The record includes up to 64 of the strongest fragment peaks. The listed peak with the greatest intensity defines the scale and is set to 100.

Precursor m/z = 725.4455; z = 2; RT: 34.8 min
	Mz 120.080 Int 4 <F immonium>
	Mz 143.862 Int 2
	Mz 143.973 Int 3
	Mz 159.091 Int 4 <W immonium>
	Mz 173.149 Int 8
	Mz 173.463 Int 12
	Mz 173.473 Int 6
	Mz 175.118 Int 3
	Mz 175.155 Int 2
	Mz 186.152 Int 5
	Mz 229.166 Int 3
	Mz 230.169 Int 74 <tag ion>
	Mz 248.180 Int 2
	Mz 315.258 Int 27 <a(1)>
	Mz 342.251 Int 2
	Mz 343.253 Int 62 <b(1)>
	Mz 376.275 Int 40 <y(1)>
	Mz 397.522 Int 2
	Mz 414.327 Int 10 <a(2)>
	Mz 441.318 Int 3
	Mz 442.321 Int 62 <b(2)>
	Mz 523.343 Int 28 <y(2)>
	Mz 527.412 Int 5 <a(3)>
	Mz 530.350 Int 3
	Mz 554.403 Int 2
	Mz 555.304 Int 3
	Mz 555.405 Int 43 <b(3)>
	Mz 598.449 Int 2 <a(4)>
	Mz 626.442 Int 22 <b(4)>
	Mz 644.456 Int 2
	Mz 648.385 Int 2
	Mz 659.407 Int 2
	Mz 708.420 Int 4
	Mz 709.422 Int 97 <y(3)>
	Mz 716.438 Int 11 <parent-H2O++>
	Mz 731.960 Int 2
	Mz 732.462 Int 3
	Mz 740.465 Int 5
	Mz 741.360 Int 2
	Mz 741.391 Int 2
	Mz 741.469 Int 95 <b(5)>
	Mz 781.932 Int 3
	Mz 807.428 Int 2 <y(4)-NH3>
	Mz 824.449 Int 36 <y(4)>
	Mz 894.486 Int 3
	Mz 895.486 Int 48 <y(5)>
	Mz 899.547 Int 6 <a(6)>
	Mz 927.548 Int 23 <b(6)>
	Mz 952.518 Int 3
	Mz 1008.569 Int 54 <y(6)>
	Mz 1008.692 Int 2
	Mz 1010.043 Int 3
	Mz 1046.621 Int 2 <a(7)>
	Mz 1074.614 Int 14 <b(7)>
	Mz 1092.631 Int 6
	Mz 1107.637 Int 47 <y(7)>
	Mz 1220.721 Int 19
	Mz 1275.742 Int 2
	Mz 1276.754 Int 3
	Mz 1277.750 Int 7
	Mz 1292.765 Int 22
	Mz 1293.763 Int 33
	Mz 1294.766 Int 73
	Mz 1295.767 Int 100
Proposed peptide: [+229.1629]-LVLADWFK[+229.1629] - 0.99
Calculated monoisotopic mass: 1448.8797 Da | Share of listed intensity explained: 69% | Cleavages seen: 7 of 7 | From protein: Methyltransferase type 11 domain-containing protein (CTHT_0062290, G0SE37) | Protein positions: 259-266

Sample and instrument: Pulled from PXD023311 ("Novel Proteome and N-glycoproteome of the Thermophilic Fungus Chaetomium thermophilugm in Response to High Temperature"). This one is from Thermochaetoides thermophila. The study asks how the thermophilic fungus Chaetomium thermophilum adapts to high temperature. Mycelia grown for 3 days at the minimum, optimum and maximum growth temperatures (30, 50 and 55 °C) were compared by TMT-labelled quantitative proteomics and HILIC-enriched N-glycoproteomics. Experimental condition: strain: CGMCC 3.17990; material: mycelium; medium: CCM medium; time: 3 days growth; temperature: 30, 50 and 55 °C mixed in one TMT set; fraction: 8. The peptides come from proteins digested with trypsin. Acquisition details: instrument Q Exactive Plus, fragmentation HCD.